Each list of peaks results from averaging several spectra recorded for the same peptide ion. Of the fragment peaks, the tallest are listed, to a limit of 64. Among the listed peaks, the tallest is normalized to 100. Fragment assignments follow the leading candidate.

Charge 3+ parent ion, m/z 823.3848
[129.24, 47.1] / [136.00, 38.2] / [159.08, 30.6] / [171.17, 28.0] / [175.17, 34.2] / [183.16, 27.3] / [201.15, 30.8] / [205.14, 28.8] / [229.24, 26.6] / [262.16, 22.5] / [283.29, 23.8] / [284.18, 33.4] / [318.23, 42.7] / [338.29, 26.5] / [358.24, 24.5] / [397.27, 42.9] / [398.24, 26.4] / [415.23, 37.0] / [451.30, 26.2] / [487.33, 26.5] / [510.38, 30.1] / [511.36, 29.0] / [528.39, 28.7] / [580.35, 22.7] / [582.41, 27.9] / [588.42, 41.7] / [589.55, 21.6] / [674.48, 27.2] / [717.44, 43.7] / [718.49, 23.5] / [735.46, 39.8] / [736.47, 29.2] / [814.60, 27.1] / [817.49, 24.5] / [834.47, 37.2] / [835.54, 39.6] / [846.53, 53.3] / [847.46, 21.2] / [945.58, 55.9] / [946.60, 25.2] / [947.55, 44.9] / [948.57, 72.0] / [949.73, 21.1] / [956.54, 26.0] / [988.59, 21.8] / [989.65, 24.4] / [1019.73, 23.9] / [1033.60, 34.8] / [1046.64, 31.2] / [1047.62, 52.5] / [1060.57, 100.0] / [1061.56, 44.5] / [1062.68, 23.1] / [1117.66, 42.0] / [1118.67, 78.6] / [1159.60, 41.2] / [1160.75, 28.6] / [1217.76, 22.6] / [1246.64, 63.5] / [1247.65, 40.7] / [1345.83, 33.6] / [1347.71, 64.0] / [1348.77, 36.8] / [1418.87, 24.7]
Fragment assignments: 1060.57 = y(8) | 1347.71 = y(11) | 1246.64 = y(10) | 945.58 = y(7) | 846.53 = y(6) | 1061.56 = y(8) isotope | 717.44 = y(5) | 318.23 = b(3) | 588.42 = y(4) | 1159.60 = y(9) | 1247.65 = y(10) isotope | 835.54 = b(7) | 136.00 = Y immonium | 1348.77 = y(11) isotope | 175.17 = y(1) | 205.14 = b(2) | 528.39 = b(5)-H2O | 1160.75 = y(9) isotope | 674.48 = y(11)++ | 338.29 = y(2) | 451.30 = y(3) | 946.60 = y(7) isotope | 1418.87 = y(12) | 1019.73 = y(17)++ | 718.49 = y(5) isotope | 580.35 = y(9)++ | 589.55 = y(4) isotope | 847.46 = y(6) isotope
Candidate: FGILDEC(+57.02)TNATSVDVEEHLYR (99%)
Molecular formula: C106H162N28O38S | Calculated mass: 2467.1326 Da | Residues the ladder does not order: F1-G2, D5-C7, T8-N9

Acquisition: The sample under study is from Zea mays. Dissociation method: HCD. Fragment tolerance: 0.5 m/z.